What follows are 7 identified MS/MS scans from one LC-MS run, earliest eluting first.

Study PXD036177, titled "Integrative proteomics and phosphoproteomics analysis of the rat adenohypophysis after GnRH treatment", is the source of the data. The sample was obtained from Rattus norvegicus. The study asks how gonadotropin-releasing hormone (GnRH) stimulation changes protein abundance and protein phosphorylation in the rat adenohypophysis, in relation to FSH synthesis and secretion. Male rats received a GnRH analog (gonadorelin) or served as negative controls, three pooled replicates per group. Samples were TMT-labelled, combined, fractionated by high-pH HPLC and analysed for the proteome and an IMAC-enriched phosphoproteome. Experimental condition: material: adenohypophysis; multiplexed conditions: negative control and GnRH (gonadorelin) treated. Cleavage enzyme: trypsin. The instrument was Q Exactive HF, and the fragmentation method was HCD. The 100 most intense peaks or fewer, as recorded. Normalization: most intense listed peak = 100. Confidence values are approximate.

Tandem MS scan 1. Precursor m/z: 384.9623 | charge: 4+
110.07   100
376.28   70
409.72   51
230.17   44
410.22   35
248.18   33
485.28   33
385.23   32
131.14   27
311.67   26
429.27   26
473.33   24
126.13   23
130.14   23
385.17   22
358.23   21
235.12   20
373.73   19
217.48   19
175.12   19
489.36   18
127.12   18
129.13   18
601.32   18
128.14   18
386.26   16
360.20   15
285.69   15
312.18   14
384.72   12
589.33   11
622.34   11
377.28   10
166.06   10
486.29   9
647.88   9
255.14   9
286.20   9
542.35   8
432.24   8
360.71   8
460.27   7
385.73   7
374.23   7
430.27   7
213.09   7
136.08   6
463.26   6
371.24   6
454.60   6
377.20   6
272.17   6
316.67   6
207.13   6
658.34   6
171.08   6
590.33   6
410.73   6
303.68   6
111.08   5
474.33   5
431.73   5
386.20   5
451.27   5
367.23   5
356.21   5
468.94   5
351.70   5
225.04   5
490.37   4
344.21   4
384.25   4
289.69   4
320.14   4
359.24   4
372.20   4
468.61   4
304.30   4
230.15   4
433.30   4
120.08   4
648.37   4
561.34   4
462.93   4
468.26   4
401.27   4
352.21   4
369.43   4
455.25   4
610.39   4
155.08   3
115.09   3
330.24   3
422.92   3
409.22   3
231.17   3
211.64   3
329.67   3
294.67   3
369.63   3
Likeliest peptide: [TMT6plex]-RGYPDPHNVPR (0.99)
Monoisotopic mass: 1535.8160 Da
Error: +2.7 ppm
Intensity explained: 46%
Bond coverage: 8 of 10
Peak annotations: 175.12 y1 +R; 272.17 y2 +P; 371.24 y3 +V; 485.28 y4 +N; 622.34 y5 +H; 311.67 y5^2; 360.20 y6^2 +P; 303.68 b3^2 +[TMT6plex]-RGY; 352.21 b4^2 +P; 409.72 b5^2 +D; 255.14 y2-NH3; 468.26 y4-NH3; 589.33 b3-NH3; 110.07 imm H; 136.08 imm Y; 230.17 cleaved tag; 126.13 reporter ion; 127.12 reporter ion; 128.14 reporter ion; 129.13 reporter ion; 130.14 reporter ion; 131.14 reporter ion; 111.08 imm H 13C; 231.17 cleaved tag 13C; 312.18 y5^2 13C; 410.22 b5^2 13C; 410.73 b5^2 13C2; 486.29 y4 13C; 590.33 b3-NH3 13C

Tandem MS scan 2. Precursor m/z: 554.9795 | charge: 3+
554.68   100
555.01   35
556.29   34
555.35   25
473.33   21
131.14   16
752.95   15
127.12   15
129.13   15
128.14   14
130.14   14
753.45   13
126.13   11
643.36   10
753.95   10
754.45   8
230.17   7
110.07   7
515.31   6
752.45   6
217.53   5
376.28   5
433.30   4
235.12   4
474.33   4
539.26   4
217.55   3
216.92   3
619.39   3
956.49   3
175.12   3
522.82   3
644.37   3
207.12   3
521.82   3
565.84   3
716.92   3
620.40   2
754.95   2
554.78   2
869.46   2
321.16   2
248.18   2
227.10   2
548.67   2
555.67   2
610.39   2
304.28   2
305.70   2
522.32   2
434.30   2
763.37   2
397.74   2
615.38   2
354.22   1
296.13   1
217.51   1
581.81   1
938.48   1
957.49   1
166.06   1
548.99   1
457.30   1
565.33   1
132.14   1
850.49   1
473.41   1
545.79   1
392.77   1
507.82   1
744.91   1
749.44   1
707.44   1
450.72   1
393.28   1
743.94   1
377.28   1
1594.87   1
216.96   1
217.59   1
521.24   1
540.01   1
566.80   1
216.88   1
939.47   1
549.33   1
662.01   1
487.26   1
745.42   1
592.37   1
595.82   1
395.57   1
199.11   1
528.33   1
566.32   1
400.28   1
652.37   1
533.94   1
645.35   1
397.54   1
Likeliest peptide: [TMT6plex]-GLDQPESPHPK[TMT6plex] (0.99)
Monoisotopic mass: 1661.9143 Da
Error: +1.4 ppm
Intensity explained: 32%
Bond coverage: 8 of 10
Peak annotations: 376.28 y1 +K[TMT6plex]; 473.33 y2 +P; 610.39 y3 +H; 305.70 y3^2; 707.44 y4 +P; 354.22 y4^2; 397.74 y5^2 +S; 400.28 b2 +[TMT6plex]-GL; 515.31 b3 +D; 643.36 b4 +Q; 869.46 b6 +PE; 956.49 b7 +S; 595.82 b9^2 +PH; 592.37 y3-H2O; 938.48 b7-H2O; 939.47 b7-NH3; 110.07 imm H; 230.17 cleaved tag; 126.13 reporter ion; 127.12 reporter ion; 128.14 reporter ion; 129.13 reporter ion; 130.14 reporter ion; 131.14 reporter ion; 132.14 reporter ion 13C; 377.28 y1 13C; 474.33 y2 13C; 644.37 b4 13C; 957.49 b7 13C

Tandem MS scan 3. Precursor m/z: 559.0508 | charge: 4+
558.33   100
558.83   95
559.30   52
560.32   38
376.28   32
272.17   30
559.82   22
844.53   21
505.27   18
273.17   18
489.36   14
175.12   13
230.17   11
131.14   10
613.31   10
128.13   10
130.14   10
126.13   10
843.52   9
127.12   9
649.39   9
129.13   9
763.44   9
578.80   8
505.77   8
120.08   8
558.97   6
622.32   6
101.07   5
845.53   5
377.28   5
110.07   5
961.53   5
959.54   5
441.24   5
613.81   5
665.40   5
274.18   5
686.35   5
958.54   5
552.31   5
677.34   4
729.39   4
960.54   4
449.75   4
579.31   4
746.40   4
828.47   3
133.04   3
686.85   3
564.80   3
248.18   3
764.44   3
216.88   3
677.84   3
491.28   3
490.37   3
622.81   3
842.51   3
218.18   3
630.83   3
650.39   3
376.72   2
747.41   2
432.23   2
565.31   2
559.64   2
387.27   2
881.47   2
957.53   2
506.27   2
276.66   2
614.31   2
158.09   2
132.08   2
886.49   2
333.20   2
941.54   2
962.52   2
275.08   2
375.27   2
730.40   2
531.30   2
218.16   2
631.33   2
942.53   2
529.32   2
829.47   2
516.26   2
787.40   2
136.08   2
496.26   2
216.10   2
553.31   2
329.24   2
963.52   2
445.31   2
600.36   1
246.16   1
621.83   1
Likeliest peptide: [TMT6plex]-GQHLSEQFSQVNC[Carbamidomethyl]LK[TMT6plex] (0.99)
Monoisotopic mass: 2232.1727 Da
Error: +0.6 ppm
Intensity explained: 35%
Bond coverage: 12 of 14
Peak annotations: 376.28 y1 +K[TMT6plex]; 489.36 y2 +L; 649.39 y3 +C[Carbamidomethyl]; 763.44 y4 +N; 552.31 b3 +[TMT6plex]-GQH; 276.66 b3^2; 665.40 b4 +L; 333.20 b4^2; 376.72 b5^2 +S; 881.47 b6 +E; 441.24 b6^2; 505.27 b7^2 +Q; 578.80 b8^2 +F; 622.32 b9^2 +S; 686.35 b10^2 +Q; 746.40 y4-NH3; 432.23 b6-H2O^2; 496.26 b7-H2O^2; 613.31 b9-H2O^2; 677.34 b10-H2O^2; 216.10 internal SQ; 275.08 internal NC[Carbamidomethyl]; 101.07 imm Q; 110.07 imm H; 120.08 imm F; 133.04 imm C(cam); 230.17 cleaved tag; 126.13 reporter ion; 127.12 reporter ion; 128.13 reporter ion; 129.13 reporter ion; 130.14 reporter ion; 131.14 reporter ion; 377.28 y1 13C; 490.37 y2 13C; 505.77 b7^2 13C; 506.27 b7^2 13C2; 553.31 b3 13C; 579.31 b8^2 13C; 613.81 b9-H2O^2 13C; 614.31 b9-H2O^2 13C2; 650.39 y3 13C; 677.84 b10-H2O^2 13C; 686.85 b10^2 13C; 764.44 y4 13C

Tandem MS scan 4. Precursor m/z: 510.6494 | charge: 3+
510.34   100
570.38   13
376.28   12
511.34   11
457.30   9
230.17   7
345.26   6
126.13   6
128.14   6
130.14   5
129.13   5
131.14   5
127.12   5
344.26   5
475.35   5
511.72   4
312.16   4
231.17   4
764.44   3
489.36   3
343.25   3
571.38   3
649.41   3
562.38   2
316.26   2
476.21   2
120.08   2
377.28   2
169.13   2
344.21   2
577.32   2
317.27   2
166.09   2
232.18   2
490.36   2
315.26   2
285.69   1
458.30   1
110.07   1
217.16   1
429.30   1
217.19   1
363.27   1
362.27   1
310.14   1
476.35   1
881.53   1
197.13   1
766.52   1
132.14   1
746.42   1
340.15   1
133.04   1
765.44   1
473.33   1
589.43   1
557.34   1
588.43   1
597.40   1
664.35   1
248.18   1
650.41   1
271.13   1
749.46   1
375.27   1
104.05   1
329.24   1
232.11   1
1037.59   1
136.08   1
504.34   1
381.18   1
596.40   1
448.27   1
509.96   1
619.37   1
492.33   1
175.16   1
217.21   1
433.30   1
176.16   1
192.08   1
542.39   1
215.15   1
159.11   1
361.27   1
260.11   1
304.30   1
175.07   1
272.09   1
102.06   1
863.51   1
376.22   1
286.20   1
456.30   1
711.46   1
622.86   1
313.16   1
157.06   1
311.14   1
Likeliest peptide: [TMT6plex]-NILPVDSSVK[TMT6plex] (0.99)
Monoisotopic mass: 1528.9230 Da
Error: +2.2 ppm
Intensity explained: 36%
Bond coverage: 9 of 9
Peak annotations: 376.28 y1 +K[TMT6plex]; 475.35 y2 +V; 562.38 y3 +S; 649.41 y4 +S; 764.44 y5 +D; 863.51 y6 +V; 344.21 b1 +[TMT6plex]-N; 457.30 b2 +I; 570.38 b3 +L; 881.53 b6 +PVD; 746.42 y5-H2O; 1037.59 b8-H2O; 429.30 a2; 542.39 a3; 312.16 internal PVD; 230.17 cleaved tag; 126.13 reporter ion; 127.12 reporter ion; 128.14 reporter ion; 129.13 reporter ion; 130.14 reporter ion; 131.14 reporter ion; 132.14 reporter ion 13C; 313.16 internal PVD 13C; 377.28 y1 13C; 458.30 b2 13C; 476.35 y2 13C; 571.38 b3 13C; 650.41 y4 13C; 765.44 y5 13C

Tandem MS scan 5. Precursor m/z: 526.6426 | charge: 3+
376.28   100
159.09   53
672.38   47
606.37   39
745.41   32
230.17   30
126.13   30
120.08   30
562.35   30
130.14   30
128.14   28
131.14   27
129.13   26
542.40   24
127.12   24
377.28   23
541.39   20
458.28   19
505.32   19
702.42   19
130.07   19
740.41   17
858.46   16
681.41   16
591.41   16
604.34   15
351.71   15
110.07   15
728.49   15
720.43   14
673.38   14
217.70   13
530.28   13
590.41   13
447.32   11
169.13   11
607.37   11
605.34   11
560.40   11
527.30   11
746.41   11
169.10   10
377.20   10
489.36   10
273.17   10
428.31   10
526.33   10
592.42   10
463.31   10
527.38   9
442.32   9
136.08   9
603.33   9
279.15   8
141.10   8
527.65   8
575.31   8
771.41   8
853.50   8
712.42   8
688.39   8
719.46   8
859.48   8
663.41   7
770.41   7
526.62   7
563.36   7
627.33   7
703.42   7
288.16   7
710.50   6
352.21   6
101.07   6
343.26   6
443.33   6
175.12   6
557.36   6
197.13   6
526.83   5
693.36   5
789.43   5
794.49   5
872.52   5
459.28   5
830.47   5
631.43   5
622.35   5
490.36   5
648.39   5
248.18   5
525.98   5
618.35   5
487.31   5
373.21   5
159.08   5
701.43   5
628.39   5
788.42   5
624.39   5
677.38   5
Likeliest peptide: [TMT6plex]-M[Oxidation]PTLGLGTWK[TMT6plex] (0.99)
Monoisotopic mass: 1576.9053 Da
Error: +0.4 ppm
Intensity explained: 44%
Bond coverage: 8 of 9
Peak annotations: 376.28 y1 +K[TMT6plex]; 562.35 y2 +W; 663.41 y3 +T; 720.43 y4 +G; 377.20 b1 +[TMT6plex]-M[Oxidation]; 575.31 b3 +PT; 688.39 b4 +L; 745.41 b5 +G; 273.17 y2-NH3^2; 702.42 y4-H2O; 351.71 y4-H2O^2; 872.52 y6-H2O; 624.39 b4-CH4SO; 681.41 b5-CH4SO; 794.49 b6-CH4SO; 159.09 imm W; 230.17 cleaved tag; 126.13 reporter ion; 127.12 reporter ion; 128.14 reporter ion; 129.13 reporter ion; 130.14 reporter ion; 131.14 reporter ion; 352.21 y4-H2O^2 13C; 377.28 y1 13C; 563.36 y2 13C; 703.42 y4-H2O 13C; 746.41 b5 13C

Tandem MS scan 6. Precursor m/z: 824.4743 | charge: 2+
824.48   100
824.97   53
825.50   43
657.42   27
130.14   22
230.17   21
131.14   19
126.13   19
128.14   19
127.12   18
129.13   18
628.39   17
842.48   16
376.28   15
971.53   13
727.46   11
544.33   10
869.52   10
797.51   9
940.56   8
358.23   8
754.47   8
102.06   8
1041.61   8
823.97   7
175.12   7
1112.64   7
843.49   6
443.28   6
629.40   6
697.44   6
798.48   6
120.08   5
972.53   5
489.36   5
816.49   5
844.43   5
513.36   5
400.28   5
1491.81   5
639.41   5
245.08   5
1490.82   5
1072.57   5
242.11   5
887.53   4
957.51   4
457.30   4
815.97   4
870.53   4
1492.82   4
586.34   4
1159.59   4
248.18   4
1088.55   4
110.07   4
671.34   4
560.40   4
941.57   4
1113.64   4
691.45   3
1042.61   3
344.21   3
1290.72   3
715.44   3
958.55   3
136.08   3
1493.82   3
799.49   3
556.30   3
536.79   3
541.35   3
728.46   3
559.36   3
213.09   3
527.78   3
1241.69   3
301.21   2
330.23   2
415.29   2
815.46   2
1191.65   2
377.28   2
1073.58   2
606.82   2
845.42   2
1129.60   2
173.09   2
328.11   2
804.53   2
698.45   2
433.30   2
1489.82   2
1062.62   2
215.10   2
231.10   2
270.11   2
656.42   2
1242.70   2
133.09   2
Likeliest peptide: [TMT6plex]-QVEEEIMALK[TMT6plex] (0.99)
Monoisotopic mass: 1646.9319 Da
Error: +1.3 ppm
Intensity explained: 49%
Bond coverage: 8 of 9
Peak annotations: 376.28 y1 +K[TMT6plex]; 489.36 y2 +L; 560.40 y3 +A; 691.45 y4 +M; 804.53 y5 +I; 1062.62 y7 +EE; 1191.65 y8 +E; 1290.72 y9 +V; 358.23 b1 +[TMT6plex]-Q; 457.30 b2 +V; 586.34 b3 +E; 844.43 b5 +EE; 957.51 b6 +I; 1088.55 b7 +M; 1159.59 b8 +A; 330.23 a1; 815.46 parent-H2O^2; 815.97 parent-NH3^2; 824.48 parent^2; 102.06 imm E; 230.17 cleaved tag; 126.13 reporter ion; 127.12 reporter ion; 128.14 reporter ion; 129.13 reporter ion; 130.14 reporter ion; 131.14 reporter ion; 377.28 y1 13C; 824.97 parent^2 13C; 845.42 b5 13C

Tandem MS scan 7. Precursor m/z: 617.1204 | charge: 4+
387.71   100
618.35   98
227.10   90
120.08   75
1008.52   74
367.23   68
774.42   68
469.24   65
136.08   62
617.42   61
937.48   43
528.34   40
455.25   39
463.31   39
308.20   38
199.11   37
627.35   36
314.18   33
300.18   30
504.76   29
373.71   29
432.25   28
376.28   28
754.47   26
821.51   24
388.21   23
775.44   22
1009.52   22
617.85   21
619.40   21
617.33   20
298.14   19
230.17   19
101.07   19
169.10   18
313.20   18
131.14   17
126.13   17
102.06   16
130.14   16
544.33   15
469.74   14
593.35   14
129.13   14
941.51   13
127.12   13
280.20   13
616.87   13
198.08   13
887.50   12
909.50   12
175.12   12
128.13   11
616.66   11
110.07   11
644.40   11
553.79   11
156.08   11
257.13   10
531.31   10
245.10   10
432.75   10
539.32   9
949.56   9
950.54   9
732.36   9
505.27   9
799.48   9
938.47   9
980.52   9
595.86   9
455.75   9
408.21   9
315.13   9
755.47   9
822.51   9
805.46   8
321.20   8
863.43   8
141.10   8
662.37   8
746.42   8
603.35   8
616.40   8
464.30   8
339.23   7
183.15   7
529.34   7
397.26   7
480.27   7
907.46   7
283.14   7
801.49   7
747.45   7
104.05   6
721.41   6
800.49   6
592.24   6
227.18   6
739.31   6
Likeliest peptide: [TMT6plex]-QLGPPVQQIILVSPM[Oxidation]GVSK[TMT6plex] (0.90)
Monoisotopic mass: 2464.4493 Da
Error: +1.3 ppm
Intensity explained: 16%
Bond coverage: 7 of 18
Peak annotations: 376.28 y1 +K[TMT6plex]; 463.31 y2 +S; 619.40 y4 +GV; 432.25 y6^2 +PM[Oxidation]; 528.34 b3 +[TMT6plex]-QLG; 821.51 b6 +PPV; 949.56 b7 +Q; 101.07 imm Q; 104.05 imm M; 230.17 cleaved tag; 126.13 reporter ion; 127.12 reporter ion; 128.13 reporter ion; 129.13 reporter ion; 130.14 reporter ion; 131.14 reporter ion; 432.75 y6^2 13C; 529.34 b3 13C; 822.51 b6 13C